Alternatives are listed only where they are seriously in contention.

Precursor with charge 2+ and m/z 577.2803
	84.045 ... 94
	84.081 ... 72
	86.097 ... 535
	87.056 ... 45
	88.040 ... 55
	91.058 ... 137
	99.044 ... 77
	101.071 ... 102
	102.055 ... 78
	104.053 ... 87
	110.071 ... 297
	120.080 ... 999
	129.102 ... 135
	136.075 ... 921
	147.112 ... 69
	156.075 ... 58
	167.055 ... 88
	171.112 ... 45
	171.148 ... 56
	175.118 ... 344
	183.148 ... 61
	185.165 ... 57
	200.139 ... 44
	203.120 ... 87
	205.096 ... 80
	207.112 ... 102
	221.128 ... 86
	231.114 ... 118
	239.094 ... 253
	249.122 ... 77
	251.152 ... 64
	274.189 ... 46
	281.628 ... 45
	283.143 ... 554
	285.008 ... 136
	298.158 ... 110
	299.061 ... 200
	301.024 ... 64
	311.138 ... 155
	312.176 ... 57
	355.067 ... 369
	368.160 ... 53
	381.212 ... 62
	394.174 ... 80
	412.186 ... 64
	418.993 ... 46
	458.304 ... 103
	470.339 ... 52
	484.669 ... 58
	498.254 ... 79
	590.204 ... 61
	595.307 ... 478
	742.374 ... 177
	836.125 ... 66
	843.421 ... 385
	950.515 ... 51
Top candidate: YFTFPWHR, high, 99%
Modifications: none | Mass error: -3.9 ppm | Explained intensity: 56% | Backbone bonds with an ion: 6 of 7 | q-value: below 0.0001 | From protein: Novel STAND NTPase 5 domain-containing protein (NITMOv2_0746, A0A0K2G995) | Residues the ladder does not order: Y1-F2
Interpreted peaks: immonium H at 110.071, immonium F at 120.080, immonium Y at 136.075, y(1) at 175.118, internal-FT-CO at 221.128, internal-FT-H2O at 231.114, internal-FT at 249.122, a(2) at 283.143, y(4)++ at 298.158, b(2) at 311.138, y(2) at 312.176, b(3)-H2O at 394.174, b(3) at 412.186, y(3) at 498.254, y(4) at 595.307, y(5) at 742.374, y(6) at 843.421

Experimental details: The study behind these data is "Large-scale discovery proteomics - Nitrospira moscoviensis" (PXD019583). The analysed material came from Nitrospira moscoviensis. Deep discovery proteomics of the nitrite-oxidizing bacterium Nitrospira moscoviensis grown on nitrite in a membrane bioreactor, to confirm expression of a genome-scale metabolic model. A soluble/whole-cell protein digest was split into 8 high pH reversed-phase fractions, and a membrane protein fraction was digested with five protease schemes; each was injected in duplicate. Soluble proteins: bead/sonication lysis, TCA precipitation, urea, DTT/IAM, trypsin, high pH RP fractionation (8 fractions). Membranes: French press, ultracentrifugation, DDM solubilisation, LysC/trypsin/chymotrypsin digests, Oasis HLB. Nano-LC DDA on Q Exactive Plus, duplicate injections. Proteins were cut into peptides with trypsin.